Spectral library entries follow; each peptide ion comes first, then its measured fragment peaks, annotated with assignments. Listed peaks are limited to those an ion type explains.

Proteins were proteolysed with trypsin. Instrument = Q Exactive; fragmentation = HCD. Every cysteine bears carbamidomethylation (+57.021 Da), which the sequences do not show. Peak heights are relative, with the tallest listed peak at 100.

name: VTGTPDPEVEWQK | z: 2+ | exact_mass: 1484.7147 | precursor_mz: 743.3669
|| mass/charge || Abundance || assignment ||
|| 129.103 || 35 || y(1)-H2O ||
|| 131.082 || 12 || internal TG-CO ||
|| 147.113 || 27 || y(1) ||
|| 159.077 || 26 || internal TG ||
|| 159.092 || 11 || W immonium ||
|| 173.129 || 51 || a(2) ||
|| 183.113 || 17 || b(2)-H2O ||
|| 185.093 || 24 || internal PD-CO ||
|| 199.108 || 10 || internal TP ||
|| 201.124 || 65 || b(2) ||
|| 213.087 || 34 || internal PD ||
|| 227.103 || 22 || internal PE ||
|| 240.135 || 43 || b(3)-H2O ||
|| 242.114 || 12 || internal TGT-H2O ||
|| 257.161 || 10 || y(2)-H2O ||
|| 258.145 || 22 || b(3) ||
|| 260.124 || 14 || internal TGT ||
|| 275.172 || 10 || y(2) ||
|| 315.146 || 12 || internal WQ ||
|| 326.171 || 23 || internal PEV ||
|| 341.183 || 8 || b(4)-H2O ||
|| 359.193 || 9 || b(4) ||
|| 439.183 || 13 || internal PDPE ||
|| 455.215 || 22 || internal PEVE ||
|| 458.233 || 19 || y(7)^2 ||
|| 461.252 || 27 || y(3) ||
|| 538.252 || 9 || internal PDPEV ||
|| 572.282 || 8 || y(4)-H2O ||
|| 590.294 || 25 || y(4) ||
|| 641.297 || 13 || internal PEVEW ||
|| 667.295 || 16 || internal PDPEVE ||
|| 689.363 || 22 || y(5) ||
|| 769.352 || 11 || internal PEVEWQ ||
|| 915.458 || 100 || y(7) ||
|| 1030.488 || 13 || y(8) ||
|| 1127.539 || 40 || y(9) ||
$$$$
Posterior probability: 99%

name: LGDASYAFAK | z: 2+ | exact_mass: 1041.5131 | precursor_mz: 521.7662
|| mass/charge || Abundance || assignment ||
|| 84.081 || 6 || K-NH3 immonium ||
|| 86.097 || 100 || L/I immonium ||
|| 120.081 || 10 || F immonium ||
|| 129.103 || 8 || y(1)-H2O ||
|| 130.087 || 2 || y(1)-NH3 ||
|| 136.076 || 6 || Y immonium ||
|| 143.118 || 7 || a(2) ||
|| 147.113 || 7 || y(1) ||
|| 159.077 || 3 || internal AS ||
|| 171.113 || 10 || b(2) ||
|| 187.071 || 3 || internal DA ||
|| 191.118 || 1 || internal AF-CO ||
|| 200.140 || 2 || y(2)-H2O ||
|| 201.124 || 2 || y(2)-NH3 ||
|| 218.150 || 8 || y(2) ||
|| 219.113 || 2 || internal AF ||
|| 223.107 || 2 || internal SY-CO ||
|| 244.093 || 3 || internal GDA ||
|| 251.103 || 3 || internal SY ||
|| 286.140 || 11 || b(3) ||
|| 304.130 || 3 || internal ASY-H2O ||
|| 322.139 || 6 || internal ASY ||
|| 365.219 || 10 || y(3) ||
|| 382.177 || 1 || internal YAF ||
|| 393.176 || 3 || internal ASYA ||
|| 436.256 || 7 || y(4) ||
|| 599.319 || 3 || y(5) ||
|| 686.352 || 6 || y(6) ||
|| 757.386 || 2 || y(7) ||
|| 872.413 || 3 || y(8) ||
|| 929.435 || 7 || y(9) ||
$$$$
Posterior probability: 99%

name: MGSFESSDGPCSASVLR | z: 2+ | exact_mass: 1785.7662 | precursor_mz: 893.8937
|| mass/charge || Abundance || assignment ||
|| 175.119 || 41 || y(1) ||
|| 187.108 || 12 || internal SV ||
|| 189.069 || 14 || b(2) ||
|| 207.113 || 26 || internal SF-CO ||
|| 217.083 || 9 || internal ES ||
|| 235.108 || 9 || internal SF ||
|| 249.124 || 7 || internal FE-CO ||
|| 258.091 || 16 || b(3)-H2O ||
|| 276.102 || 33 || b(3) ||
|| 277.118 || 26 || internal FE ||
|| 288.204 || 15 || y(2) ||
|| 346.140 || 10 || internal SFE-H2O ||
|| 364.151 || 9 || internal SFE ||
|| 421.172 || 11 || internal GSFE ||
|| 474.303 || 14 || y(4) ||
|| 545.343 || 12 || y(5) ||
|| 632.375 || 15 || y(6) ||
|| 889.456 || 31 || y(8) ||
|| 946.477 || 100 || y(9) ||
|| 1061.504 || 25 || y(10) ||
|| 1148.539 || 31 || y(11) ||
|| 1217.555 || 8 || y(12)-H2O ||
|| 1235.568 || 59 || y(12) ||
|| 1346.608 || 10 || y(13)-H2O ||
|| 1364.619 || 23 || y(13) ||
$$$$
Posterior probability: 99%

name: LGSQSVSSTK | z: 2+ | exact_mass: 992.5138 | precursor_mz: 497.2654
|| mass/charge || Abundance || assignment ||
|| 72.082 || 7 || V immonium ||
|| 74.061 || 3 || T immonium ||
|| 84.045 || 8 || Q-NH3 immonium ||
|| 84.081 || 13 || K-NH3 immonium ||
|| 86.097 || 100 || L/I immonium ||
|| 101.071 || 12 || Q immonium ||
|| 129.103 || 28 || y(1)-H2O ||
|| 130.087 || 6 || y(1)-NH3 ||
|| 143.118 || 9 || a(2) ||
|| 145.061 || 2 || internal GS ||
|| 147.113 || 15 || y(1) ||
|| 157.061 || 3 || internal SS-H2O ||
|| 171.113 || 17 || b(2) ||
|| 175.072 || 8 || internal SS ||
|| 187.108 || 2 || internal SV ||
|| 198.088 || 3 || internal SQ-H2O ||
|| 216.098 || 10 || internal SQ ||
|| 248.161 || 8 || y(2) ||
|| 258.145 || 4 || b(3) ||
|| 274.141 || 2 || internal SVS ||
|| 335.193 || 9 || y(3) ||
|| 359.691 || 3 || y(7)-H2O^2 ||
|| 404.215 || 2 || y(4)-H2O ||
|| 422.225 || 19 || y(4) ||
|| 431.718 || 5 || y(9)-H2O^2 ||
|| 521.294 || 8 || y(5) ||
|| 590.314 || 2 || y(6)-H2O ||
|| 608.326 || 24 || y(6) ||
|| 719.357 || 6 || y(7)-NH3 ||
|| 736.382 || 4 || y(7) ||
|| 823.414 || 6 || y(8) ||
|| 862.426 || 4 || y(9)-H2O ||
|| 880.437 || 13 || y(9) ||
$$$$
Posterior probability: 99%

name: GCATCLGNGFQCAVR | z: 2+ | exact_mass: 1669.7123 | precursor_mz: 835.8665
|| mass/charge || Abundance || assignment ||
|| 120.081 || 22 || F immonium ||
|| 133.043 || 16 || C(cam) immonium ||
|| 175.119 || 43 || y(1) ||
|| 218.060 || 33 || b(2) ||
|| 285.156 || 11 || internal LGN ||
|| 289.097 || 12 || b(3) ||
|| 331.144 || 13 || internal CLG ||
|| 505.255 || 14 || y(4) ||
|| 633.314 || 18 || y(5) ||
|| 780.384 || 13 || y(6) ||
|| 951.444 || 24 || y(8) ||
|| 991.444 || 11 || y(9)-NH3 ||
|| 1008.469 || 100 || y(9) ||
|| 1121.554 || 41 || y(10) ||
|| 1281.590 || 33 || y(11) ||
|| 1382.638 || 14 || y(12) ||
$$$$
Posterior probability: 99%